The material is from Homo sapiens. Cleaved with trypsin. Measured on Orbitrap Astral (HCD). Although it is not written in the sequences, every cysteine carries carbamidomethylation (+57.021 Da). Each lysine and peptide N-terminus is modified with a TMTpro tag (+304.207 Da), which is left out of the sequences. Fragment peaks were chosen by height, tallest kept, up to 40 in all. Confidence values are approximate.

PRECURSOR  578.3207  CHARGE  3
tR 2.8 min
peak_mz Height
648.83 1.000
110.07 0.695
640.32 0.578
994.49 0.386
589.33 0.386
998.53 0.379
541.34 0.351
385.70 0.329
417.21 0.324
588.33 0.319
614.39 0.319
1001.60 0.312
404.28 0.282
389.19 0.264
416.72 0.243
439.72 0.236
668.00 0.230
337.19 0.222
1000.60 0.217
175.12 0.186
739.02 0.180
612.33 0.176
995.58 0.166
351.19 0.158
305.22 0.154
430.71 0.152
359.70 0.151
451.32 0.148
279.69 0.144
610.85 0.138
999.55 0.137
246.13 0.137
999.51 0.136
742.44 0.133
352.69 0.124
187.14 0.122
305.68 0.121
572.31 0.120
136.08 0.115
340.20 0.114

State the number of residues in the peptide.
9 amino acid residues.

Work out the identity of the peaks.
451.32  y1
614.39  y2
742.44  y3
640.32  b3
389.19  b4++
439.72  b5++
430.71  b5-H2O++
612.33  a3
110.07  immonium H
136.08  immonium Y
305.22  whole tag

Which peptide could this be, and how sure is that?
1. DGYHTLQYK	near certain, 98%

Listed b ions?
b3, b4 and b5.

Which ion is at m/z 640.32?
The peak at m/z 640.32 is the ion b3, which here means the first 3 residues (DGY), charge 1+.

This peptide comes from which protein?
Disks large-associated protein 1 (DLGAP1, O14490), residues 116 to 124.

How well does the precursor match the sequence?
That is an error of -2.2 ppm, since the calculated m/z is 578.3220.